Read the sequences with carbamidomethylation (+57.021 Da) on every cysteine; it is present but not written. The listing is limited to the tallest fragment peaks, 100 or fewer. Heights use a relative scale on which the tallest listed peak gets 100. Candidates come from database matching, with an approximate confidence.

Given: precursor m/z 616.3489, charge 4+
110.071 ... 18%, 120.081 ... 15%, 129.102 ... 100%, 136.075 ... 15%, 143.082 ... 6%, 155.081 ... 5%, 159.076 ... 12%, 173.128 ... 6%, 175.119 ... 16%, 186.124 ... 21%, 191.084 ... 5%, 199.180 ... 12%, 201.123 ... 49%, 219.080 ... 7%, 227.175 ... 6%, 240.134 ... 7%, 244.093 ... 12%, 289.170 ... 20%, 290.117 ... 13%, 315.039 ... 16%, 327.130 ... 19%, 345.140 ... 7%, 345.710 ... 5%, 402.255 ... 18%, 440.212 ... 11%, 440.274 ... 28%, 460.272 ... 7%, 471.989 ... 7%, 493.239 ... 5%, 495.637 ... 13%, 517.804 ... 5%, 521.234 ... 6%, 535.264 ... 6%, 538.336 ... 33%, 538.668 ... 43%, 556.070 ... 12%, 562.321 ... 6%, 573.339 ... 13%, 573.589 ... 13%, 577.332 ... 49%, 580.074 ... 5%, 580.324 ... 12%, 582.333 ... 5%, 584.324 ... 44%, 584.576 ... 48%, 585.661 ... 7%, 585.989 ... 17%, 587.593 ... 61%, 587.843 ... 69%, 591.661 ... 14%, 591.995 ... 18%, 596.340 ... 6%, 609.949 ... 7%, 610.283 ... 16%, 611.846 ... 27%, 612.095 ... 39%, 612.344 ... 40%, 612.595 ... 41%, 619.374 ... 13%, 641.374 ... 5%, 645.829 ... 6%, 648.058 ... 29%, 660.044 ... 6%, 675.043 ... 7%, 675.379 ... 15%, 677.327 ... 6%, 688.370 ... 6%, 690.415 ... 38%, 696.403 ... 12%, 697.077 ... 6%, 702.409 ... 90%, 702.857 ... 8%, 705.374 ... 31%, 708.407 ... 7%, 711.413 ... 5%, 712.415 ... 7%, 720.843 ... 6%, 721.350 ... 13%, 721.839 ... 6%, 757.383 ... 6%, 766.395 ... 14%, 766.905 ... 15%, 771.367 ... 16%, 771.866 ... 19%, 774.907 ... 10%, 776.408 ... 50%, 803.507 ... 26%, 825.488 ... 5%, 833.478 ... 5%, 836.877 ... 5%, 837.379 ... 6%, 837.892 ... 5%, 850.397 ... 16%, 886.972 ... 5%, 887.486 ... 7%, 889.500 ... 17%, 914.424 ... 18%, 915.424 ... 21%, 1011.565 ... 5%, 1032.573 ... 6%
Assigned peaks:
- y3+ +HRK, 440.274
- y4+ +H, 577.332
- y4++, 289.170
- y5+ +I, 690.415
- y5++, 345.710
- y6+ +L, 803.507
- y6++, 402.255
- y13+++, 538.336
- y16+++ +SLE, 648.058
- y17+++ +Y, 702.409
- y19++++ +GK, 573.339
- y20++++ +G, 587.593
- b5+, 521.234
- b7+ +SL, 721.350
- b8+ +E, 850.397
- b12++, 645.829
- b14++ +LQ, 766.395
- b16++ +KL, 886.972
- b16+++, 591.661
- b18+++ +IH, 675.043
- y1-H2O+, 129.102
- b14-H2O++, 757.383
- a5+, 493.239
- parent-H2O++++, 611.846
- parent-NH3++++, 612.095
- imm. H, 110.071
- imm. Y, 136.075
- y13+++ isotope, 538.668
- y19++++ isotope, 573.589
- y20++++ isotope, 587.843
- b16+++ isotope, 591.995
- parent-NH3++++ isotope, 612.344
- parent-NH3++++ 2nd isotope, 612.595
- b18+++ isotope, 675.379
Rank 1: DGGKYSLEQRGVLQKLIHHRK
Confidence: 0.99
Modifications: none | Formula: C108H180N36O30 | Monoisotopic mass: 2461.3666 Da | Cleavages seen: 12 of 20 | Source protein: NCK-interacting protein with SH3 domain (NCKIPSD, Q9NZQ3) | Taxon: Homo sapiens | Neutral mass: 2461.366 Da | Residues whose order the peaks leave open: G3-K4, S6-L7, Q9-V12, L13-Q14, H19-K21

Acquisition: The sample was prepared from Homo sapiens. Digest: trypsin. Fragmented by HCD.